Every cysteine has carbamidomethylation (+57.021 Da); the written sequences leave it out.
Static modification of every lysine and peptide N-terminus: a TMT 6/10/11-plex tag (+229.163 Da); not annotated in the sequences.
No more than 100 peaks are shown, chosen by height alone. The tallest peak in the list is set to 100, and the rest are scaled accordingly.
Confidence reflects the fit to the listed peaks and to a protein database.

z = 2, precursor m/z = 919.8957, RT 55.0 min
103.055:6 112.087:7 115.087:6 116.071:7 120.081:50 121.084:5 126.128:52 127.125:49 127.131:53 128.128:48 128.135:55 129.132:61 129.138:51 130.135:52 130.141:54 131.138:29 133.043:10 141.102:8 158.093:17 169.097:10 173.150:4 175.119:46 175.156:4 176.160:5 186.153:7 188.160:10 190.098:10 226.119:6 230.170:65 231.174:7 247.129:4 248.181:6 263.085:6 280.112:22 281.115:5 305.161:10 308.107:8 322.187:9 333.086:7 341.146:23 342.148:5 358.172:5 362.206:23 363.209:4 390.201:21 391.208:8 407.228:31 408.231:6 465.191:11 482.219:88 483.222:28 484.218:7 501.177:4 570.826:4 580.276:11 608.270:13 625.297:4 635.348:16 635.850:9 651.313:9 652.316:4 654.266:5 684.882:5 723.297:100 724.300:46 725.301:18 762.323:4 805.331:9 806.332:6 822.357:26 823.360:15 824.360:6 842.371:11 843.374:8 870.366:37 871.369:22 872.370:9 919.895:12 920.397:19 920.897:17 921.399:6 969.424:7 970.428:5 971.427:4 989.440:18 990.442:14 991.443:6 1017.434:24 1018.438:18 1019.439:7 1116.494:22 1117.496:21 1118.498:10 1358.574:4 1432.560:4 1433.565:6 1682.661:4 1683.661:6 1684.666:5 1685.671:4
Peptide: CW(+31.99)DFFPAGDCFR (90%)
Chemical formula: C80[13C]4H112N19[15N]O23S2 | Monoisotopic mass: 1837.7755 Da | Mass error: +0.7 ppm | Bond coverage: 9 of 11
Fragment assignments: 723.297 (b3), 482.219 (y3), 230.170 (whole tag), 129.132 (reporter), 128.135 (reporter), 130.141 (reporter), 127.131 (reporter), 130.135 (reporter), 126.128 (reporter), 129.138 (reporter), 120.081 (imm(F)), 127.125 (reporter), 128.128 (reporter), 175.119 (y1), 724.300 (b3 isotope), 870.366 (b4), 131.138 (reporter), 483.222 (y3 isotope), 822.357 (y7), 1017.434 (b5), 362.206 (a1), 341.146 (internal PAGD), 871.369 (b4 isotope), 280.112 (internal CF-CO), 1116.494 (y9), 390.201 (b1), 1117.496 (y9 isotope), 920.397 (p^2 isotope), 725.301 (b3 2nd isotope), 1018.438 (b5 isotope), 989.440 (a5), 158.093 (y1-NH3), 920.897 (p^2 2nd isotope), 823.360 (y7 isotope), 990.442 (a5 isotope), 608.270 (b2), 919.895 (p^2), 580.276 (a2), 465.191 (y3-NH3), 842.371 (a4), 1118.498 (y9 2nd isotope), 133.043 (imm(C(cam))), 169.097 (internal PA), 305.161 (y2-NH3), 322.187 (y2), 805.331 (y7-NH3), 872.370 (b4 2nd isotope), 391.208 (b1 isotope), 308.107 (internal CF), 843.374 (a4 isotope), 141.102 (internal PA-CO), 333.086 (internal GDC), 1019.439 (b5 2nd isotope), 969.424 (y8), 112.087 (imm(R-NH3)), 231.174 (whole tag isotope), 226.119 (internal PAG), 921.399 (p^2 3rd isotope), 824.360 (y7 2nd isotope), 1433.565 (y11-NH3 isotope), 806.332 (y7-NH3 isotope), 991.443 (a5 2nd isotope), 121.084 (imm(F) isotope), 970.428 (y8 isotope), 281.115 (internal CF-CO isotope), 654.266 (y5), 342.148 (internal PAGD isotope), 1432.560 (y11-NH3), 363.209 (a1 isotope), 501.177 (internal PAGDC), 971.427 (y8 2nd isotope)

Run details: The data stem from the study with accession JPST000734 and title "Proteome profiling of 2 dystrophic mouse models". Organism: Mus musculus. The sample: strain: C57BL/6 background; material: tibialis anterior muscle; health: mixed: healthy and Duchenne muscular dystrophy models; multiplexed genotypes: wild type, mdx, mdx52 (3 mice each); fraction: IEF fraction 25. Enzyme: trypsin. Run on Q Exactive, fragmented with HCD.